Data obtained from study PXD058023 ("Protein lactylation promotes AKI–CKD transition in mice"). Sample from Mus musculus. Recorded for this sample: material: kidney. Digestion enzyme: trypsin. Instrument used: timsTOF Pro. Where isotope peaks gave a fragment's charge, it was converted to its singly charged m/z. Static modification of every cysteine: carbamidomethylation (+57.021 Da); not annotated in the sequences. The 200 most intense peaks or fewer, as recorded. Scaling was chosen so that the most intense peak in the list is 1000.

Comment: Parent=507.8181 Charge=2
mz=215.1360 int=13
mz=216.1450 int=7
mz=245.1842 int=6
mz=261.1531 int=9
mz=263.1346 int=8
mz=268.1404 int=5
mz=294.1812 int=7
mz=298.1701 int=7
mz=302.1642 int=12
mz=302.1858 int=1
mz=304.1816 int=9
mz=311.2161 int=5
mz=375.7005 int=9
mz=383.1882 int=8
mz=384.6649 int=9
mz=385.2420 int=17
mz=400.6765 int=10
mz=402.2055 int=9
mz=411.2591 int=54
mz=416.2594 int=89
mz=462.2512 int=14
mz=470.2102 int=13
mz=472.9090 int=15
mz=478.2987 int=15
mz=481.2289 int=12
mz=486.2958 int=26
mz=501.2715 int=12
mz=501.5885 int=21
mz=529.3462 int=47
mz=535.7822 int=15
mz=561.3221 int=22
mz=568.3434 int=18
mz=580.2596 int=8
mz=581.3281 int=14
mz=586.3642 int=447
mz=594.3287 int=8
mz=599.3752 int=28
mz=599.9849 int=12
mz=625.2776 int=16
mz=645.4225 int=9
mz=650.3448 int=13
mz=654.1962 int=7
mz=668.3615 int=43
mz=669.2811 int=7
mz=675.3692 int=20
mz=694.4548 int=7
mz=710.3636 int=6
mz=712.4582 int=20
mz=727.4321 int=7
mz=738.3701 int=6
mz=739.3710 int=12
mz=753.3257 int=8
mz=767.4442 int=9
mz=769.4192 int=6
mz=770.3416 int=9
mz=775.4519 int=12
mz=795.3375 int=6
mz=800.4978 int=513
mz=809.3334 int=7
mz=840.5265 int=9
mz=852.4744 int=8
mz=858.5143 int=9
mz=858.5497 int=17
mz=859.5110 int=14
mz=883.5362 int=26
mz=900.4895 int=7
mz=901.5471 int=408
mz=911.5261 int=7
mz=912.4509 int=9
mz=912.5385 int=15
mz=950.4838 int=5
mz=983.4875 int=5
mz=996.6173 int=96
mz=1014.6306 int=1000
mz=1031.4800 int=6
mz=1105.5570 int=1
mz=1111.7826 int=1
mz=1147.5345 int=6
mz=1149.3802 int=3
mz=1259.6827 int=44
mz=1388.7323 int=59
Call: ITK[+86.0368]GLLQR
Est. probability: 90%
Mods: hydroxyisobutyrylation on K3 | Formula: C45H83N13O13 | Calculated monoisotopic mass: 1013.6233 Da | Mass error: -1.7 ppm | Share of listed intensity explained: 76% | Cleavages seen: 7 of 7 | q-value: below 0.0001 | From protein: Leucine-rich PPR motif-containing protein, mitochondrial (Lrpprc, Q6PB66) | Stretches of unproven order: none
Fragment annotation:
  215.14 b2
  385.24 internal K[+86.0368]GL
  411.26 b3-H2O
  416.26 y3
  486.30 b4
  529.35 y4
  586.36 y5
  599.38 b5
  694.45 b6-H2O
  712.46 b6
  800.50 y6
  840.53 b7
  883.54 y7-H2O
  901.55 y7
  1014.63 p